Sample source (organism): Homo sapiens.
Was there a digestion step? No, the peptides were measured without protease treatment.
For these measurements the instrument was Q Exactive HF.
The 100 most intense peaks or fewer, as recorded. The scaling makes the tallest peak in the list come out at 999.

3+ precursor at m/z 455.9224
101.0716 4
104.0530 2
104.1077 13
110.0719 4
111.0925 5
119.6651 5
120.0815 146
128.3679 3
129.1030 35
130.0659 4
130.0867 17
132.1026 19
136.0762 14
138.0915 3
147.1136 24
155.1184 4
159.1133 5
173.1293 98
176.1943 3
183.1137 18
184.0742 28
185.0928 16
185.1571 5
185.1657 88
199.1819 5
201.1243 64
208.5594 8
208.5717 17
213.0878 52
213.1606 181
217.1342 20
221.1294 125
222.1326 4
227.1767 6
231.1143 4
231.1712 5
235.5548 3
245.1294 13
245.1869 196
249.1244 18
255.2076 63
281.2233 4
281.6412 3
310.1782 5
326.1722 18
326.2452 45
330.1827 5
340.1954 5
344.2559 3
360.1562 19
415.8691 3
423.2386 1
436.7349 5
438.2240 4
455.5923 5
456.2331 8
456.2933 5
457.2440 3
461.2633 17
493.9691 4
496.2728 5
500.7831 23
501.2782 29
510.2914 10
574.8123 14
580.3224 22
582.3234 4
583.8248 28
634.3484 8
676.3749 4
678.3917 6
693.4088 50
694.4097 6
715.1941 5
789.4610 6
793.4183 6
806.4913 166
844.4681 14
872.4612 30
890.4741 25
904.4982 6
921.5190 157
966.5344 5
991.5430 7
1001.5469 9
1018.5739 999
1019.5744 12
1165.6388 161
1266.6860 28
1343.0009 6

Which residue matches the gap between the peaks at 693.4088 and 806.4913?
For a gap of 113.0825, the match is leucine or isoleucine (L/I), with residue mass 113.0841.

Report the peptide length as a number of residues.
11 residues.

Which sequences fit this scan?
VTFPDIIRNYK
Confidence: confident, 99%

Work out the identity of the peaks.
1018.57 is y8, 806.49 is y6, 1165.64 is y9, 921.52 is y7, 120.08 is immonium F, 221.13 is internal TF-CO, 173.13 is a2, 201.12 is b2, 213.09 is internal PD, 693.41 is y5, 129.10 is y1-H2O, 501.28 is y8-NH3++, 1266.69 is y10, 147.11 is y1, 500.78 is y8-H2O++, 580.32 is y4, 217.13 is internal FP-CO, 360.16 is internal FPD, 249.12 is internal TF, 326.17 is internal PDI, 183.11 is b2-H2O, 130.09 is y1-NH3, 461.26 is y7++, 185.09 is internal PD-CO, 136.08 is immonium Y, 574.81 is y9-NH3++, 245.13 is internal FP, 1019.57 is y8 isotope, 1001.55 is y8-NH3, 904.50 is y7-NH3, 227.18 is internal II, 789.46 is y6-NH3, 694.41 is y5 isotope, 199.18 is internal II-CO, 340.20 is y8+++, 330.18 is b3-H2O, 310.18 is y2, 231.11 is internal TF-H2O, 676.37 is y5-NH3, 222.13 is internal TF-CO isotope